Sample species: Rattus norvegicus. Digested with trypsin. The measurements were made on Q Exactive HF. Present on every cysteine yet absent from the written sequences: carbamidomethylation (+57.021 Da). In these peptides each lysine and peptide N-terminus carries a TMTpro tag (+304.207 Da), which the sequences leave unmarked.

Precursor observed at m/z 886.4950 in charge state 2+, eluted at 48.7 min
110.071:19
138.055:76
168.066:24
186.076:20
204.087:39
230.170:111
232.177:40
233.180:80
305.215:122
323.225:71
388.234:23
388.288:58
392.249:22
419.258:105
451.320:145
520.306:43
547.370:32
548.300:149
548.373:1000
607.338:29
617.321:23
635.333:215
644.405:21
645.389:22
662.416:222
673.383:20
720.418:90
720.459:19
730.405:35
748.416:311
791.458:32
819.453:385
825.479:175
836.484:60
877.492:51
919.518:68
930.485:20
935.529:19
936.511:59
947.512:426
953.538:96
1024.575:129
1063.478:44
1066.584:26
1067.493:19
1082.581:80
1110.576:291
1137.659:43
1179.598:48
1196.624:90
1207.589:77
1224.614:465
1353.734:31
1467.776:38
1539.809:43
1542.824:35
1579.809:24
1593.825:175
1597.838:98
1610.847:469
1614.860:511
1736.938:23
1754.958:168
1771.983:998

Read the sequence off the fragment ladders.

The precursor ion (m/z 886.4950, charge 2+) has a neutral mass of 1770.975 Da.

y series, reading in from the C-terminus, initial value water plus a proton (19.018):
y1 451.320: +432.302 = K(+304.21)
y2 548.373: +97.053 = P
y3 662.416: +114.043 = N
y4 825.479: +163.063 = Y
y5 953.538: +128.059 = Q
y6 1024.575: +71.037 = A
y7 1137.659: +113.084 = L/I
y9 1353.734: +216.075 = a gap consistent with D + T, or E + S
Intact peptide (MH+) less the final y ion: 418.25 = N with the terminal +304.21

Start at 1.007 (a proton) and follow the b series from the N-terminus:
b1 419.258: +418.251 = N with the terminal +304.21
b2 548.300: +129.042 = E
b3 635.333: +87.033 = S
b4 748.416: +113.083 = L/I
b5 819.453: +71.037 = A
b6 947.512: +128.059 = Q
b7 1110.576: +163.064 = Y
b8 1224.614: +114.038 = N
Remaining mass between the last b ion and MH+ - H2O: 529.36 = a gap consistent with K(+304.21) + P

With a calculated mass of 1770.976 Da, NESLAQYNPK is the matched peptide. The mass differences alone cannot distinguish L from I.

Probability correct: 99%
What each peak is: 451.32 is y1, 548.37 is y2, 662.42 is y3, 825.48 is y4, 953.54 is y5, 1024.58 is y6, 1137.66 is y7, 1353.73 is y9, 419.26 is b1, 548.30 is b2, 635.33 is b3, 748.42 is b4, 819.45 is b5, 947.51 is b6, 1110.58 is b7, 1224.61 is b8, 644.41 is y3-H2O, 645.39 is y3-NH3, 936.51 is y5-NH3, 617.32 is b3-H2O, 730.41 is b4-H2O, 930.49 is b6-NH3, 1207.59 is b8-NH3, 520.31 is a2, 607.34 is a3, 720.42 is a4, 791.46 is a5, 919.52 is a6, 1082.58 is a7, 1196.62 is a8, 877.49 is precursor-H2O++, 1771.98 is precursor, 305.22 is whole tag